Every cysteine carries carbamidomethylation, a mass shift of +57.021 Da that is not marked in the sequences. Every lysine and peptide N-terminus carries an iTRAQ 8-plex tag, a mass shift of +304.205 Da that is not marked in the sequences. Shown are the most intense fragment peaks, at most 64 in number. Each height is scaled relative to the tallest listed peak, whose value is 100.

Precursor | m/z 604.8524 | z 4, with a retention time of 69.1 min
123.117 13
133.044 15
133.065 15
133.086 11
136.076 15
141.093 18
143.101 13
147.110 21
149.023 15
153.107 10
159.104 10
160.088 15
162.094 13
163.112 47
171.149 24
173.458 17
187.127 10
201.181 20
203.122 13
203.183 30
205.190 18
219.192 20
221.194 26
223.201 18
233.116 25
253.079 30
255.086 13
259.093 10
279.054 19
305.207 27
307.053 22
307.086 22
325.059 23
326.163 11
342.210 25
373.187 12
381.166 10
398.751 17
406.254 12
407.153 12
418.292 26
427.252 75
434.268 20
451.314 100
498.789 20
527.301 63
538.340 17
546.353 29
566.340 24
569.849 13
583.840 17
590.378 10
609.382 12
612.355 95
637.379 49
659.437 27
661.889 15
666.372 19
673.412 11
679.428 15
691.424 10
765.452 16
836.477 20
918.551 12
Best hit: VAHALAEGLGVIACIGEK
Conf.: very high, 99%
PTMs: only the fixed ones
Chemical formula: C93[13C]14H182N28[15N]2O30S
Precursor error: +1.5 ppm
Explained intensity: 30%
Backbone bonds with an ion: 10 of 17
Observed mass: 2415.380 Da
Stretches of unproven order: V1-A4, I12-I15, G16-E17
Peak labels:
123.117 13 unknown
133.044 15 Imm-C(cam)
133.065 15 unknown
133.086 11 unknown
136.076 15 unknown
141.093 18 unknown
143.101 13 unknown
147.110 21 unknown
149.023 15 unknown
153.107 10 unknown
159.104 10 unknown
160.088 15 unknown
162.094 13 unknown
163.112 47 unknown
171.149 24 unknown
173.458 17 unknown
187.127 10 unknown
201.181 20 unknown
203.122 13 unknown
203.183 30 unknown
205.190 18 unknown
219.192 20 unknown
221.194 26 unknown
223.201 18 unknown
233.116 25 unknown
253.079 30 unknown
255.086 13 unknown
259.093 10 unknown
279.054 19 unknown
305.207 27 unknown
307.053 22 unknown
307.086 22 unknown
325.059 23 unknown
326.163 11 unknown
342.210 25 b4(2+)
373.187 12 unknown
381.166 10 unknown
398.751 17 b5(2+)
406.254 12 unknown
407.153 12 unknown
418.292 26 unknown
427.252 75 unknown
434.268 20 b6(2+)
451.314 100 y1
498.789 20 b7(2+)
527.301 63 b8(2+)
538.340 17 unknown
546.353 29 unknown
566.340 24 unknown
569.849 13 unknown
583.840 17 b9(2+)
590.378 10 unknown
609.382 12 unknown
612.355 95 b10(2+)
637.379 49 y3
659.437 27 unknown
661.889 15 b11(2+)
666.372 19 unknown
673.412 11 unknown
679.428 15 unknown
691.424 10 unknown
765.452 16 unknown
836.477 20 unknown
918.551 12 unknown

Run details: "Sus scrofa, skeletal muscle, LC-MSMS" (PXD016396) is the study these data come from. Source species: Sus scrofa domesticus. Sample details: run type: fraction series; strain: Duroc x Landrace x Large White crossbred; material: longissimus dorsi skeletal muscle; multiplexed diets: control (1.31% lysine), lysine deficiency (0.83% lysine), lysine rescue, pooled reference; fraction: 10. Digestion: trypsin. Measured on Orbitrap Fusion (HCD).